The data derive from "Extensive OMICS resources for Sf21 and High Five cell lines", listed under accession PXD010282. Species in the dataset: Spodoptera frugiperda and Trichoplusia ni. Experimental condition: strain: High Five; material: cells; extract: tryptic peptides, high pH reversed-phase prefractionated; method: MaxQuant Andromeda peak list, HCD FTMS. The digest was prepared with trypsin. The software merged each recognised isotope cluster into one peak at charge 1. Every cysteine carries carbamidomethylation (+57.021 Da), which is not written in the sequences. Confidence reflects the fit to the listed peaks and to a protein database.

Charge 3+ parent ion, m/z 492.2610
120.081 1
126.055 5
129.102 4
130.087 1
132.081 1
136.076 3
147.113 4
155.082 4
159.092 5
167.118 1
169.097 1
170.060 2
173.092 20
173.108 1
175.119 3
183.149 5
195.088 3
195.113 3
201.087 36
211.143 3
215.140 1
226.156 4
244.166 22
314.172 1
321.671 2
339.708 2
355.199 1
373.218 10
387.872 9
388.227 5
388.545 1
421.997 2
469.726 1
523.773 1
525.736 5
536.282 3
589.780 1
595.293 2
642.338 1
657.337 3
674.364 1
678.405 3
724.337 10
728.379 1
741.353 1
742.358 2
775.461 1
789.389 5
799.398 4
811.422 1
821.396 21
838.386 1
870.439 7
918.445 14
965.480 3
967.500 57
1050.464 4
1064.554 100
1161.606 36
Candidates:
1. AELPPPAAAHFEPK - 0.99
Mods: none
Calculated mass: 1473.7616 Da
Precursor mass error: -0.3 ppm
Matched intensity: 69%
Backbone bonds with an ion: 8 of 13
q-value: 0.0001
Order not shown by the fragments: A1-E2, P6-A8, H10-E12
Interpreted peaks:
- y1, 147.113
- y2, 244.166
- y5, 657.337
- y6, 728.379
- y9, 967.500
- y10, 1064.554
- y11, 1161.606
- y11^3, 387.872
- b2, 201.087
- b3, 314.172
- y1-H2O, 129.102
- y1-NH3, 130.087
- y2-H2O, 226.156
- y3-H2O, 355.199
- y10-H2O^2, 523.773
- a2, 173.092
- PP-CO internal, 167.118
- PA internal, 169.097
- LP-CO internal, 183.149
- PP internal, 195.113
- LP internal, 211.143
- imm(F), 120.081